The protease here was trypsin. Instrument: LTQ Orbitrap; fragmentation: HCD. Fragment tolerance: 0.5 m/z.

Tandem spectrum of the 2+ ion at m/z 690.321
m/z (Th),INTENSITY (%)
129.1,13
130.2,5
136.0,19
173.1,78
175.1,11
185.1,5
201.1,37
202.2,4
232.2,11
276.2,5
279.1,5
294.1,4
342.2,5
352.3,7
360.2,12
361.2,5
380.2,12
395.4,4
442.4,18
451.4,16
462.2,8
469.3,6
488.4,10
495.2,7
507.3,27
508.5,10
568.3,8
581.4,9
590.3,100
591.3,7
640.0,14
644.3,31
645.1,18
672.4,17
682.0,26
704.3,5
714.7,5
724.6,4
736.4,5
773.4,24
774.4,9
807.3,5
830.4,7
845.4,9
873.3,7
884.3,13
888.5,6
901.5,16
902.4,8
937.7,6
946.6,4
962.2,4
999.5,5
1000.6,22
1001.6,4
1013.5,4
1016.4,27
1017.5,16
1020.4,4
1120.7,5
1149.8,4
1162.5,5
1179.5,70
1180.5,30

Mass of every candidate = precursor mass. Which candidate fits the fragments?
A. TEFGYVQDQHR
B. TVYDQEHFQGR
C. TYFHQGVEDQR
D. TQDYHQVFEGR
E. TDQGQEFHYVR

B = TVYDQEHFQGR. Matched ions (b and y): 4 for A, 16 for B, 4 for C, 7 for D and 3 for E.

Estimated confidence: 0.99
Peak labels: 136.0 Imm-Y | 173.1 a2 | 175.1 y1 | 201.1 b2 | 232.2 y2 | 342.2 y3-H2O | 360.2 y3 | 442.4 y7-H2O++ | 451.4 y7++ | 462.2 b4-NH3 | 507.3 y4 | 581.4 y9-H2O++ | 590.3 y9++ or b5-NH3 | 640.0 y10++ | 644.3 y5 | 736.4 b6 | 773.4 y6 | 774.4 y6 iso1 | 845.4 a7 | 873.3 b7 | 884.3 y7-NH3 | 901.5 y7 | 902.4 y7 iso1 | 999.5 y8-NH3 | 1016.4 y8 | 1017.5 y8 iso1 | 1020.4 b8 | 1162.5 y9-NH3 | 1179.5 y9 | 1180.5 y9 iso1